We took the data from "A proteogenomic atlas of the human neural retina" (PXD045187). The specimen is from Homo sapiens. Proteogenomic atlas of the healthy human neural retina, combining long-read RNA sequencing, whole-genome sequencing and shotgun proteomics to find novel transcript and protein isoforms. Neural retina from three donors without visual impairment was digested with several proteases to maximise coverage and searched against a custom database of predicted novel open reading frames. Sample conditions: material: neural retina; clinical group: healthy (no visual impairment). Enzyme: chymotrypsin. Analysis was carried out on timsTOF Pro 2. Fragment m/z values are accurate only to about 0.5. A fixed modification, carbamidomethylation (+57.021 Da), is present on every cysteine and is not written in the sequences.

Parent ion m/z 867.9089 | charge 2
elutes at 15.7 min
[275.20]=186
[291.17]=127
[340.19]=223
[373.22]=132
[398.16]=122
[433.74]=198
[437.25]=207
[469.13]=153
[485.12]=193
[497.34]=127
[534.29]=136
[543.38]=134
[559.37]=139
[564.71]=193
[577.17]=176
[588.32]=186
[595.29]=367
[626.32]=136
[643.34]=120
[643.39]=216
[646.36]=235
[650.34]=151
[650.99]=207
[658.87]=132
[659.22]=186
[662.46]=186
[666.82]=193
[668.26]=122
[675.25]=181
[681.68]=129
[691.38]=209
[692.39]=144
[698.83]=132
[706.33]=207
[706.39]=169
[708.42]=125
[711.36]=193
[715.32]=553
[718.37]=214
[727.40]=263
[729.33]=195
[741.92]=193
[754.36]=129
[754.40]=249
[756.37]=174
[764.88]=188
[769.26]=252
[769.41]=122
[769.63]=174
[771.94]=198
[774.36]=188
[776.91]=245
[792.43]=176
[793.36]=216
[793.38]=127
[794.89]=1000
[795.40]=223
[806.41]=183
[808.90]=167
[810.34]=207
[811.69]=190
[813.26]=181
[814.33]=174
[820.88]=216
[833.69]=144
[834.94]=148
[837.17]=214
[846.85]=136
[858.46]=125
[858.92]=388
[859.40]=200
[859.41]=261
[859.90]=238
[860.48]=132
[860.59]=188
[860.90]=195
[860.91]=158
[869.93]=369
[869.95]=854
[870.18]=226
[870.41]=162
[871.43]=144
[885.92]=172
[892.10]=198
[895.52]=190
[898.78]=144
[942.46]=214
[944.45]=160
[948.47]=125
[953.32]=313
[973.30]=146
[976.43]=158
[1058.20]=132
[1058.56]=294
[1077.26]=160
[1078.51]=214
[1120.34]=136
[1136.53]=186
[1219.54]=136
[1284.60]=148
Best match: HADIYDKVSGDMQKQ (85%)
Molecular formula: C73H115N21O26S
Monoisotopic mass: 1733.8043 Da
Explained intensity: 15%
Cleavages seen: 7 of 14
Protein match: 14 kDa phosphohistidine phosphatase (PHPT1, Q9NRX4)
Stretches of unproven order: H1-I4, Y5-D6, K7-V8, G10-D11, M12-Q13
Peak identities: y2 275.20 | b4 437.25 | y4 534.29 | y6 706.33 | b6 715.32 | y7 793.36 | b14^2 794.89 | parent-18^2 858.92 | b8 942.46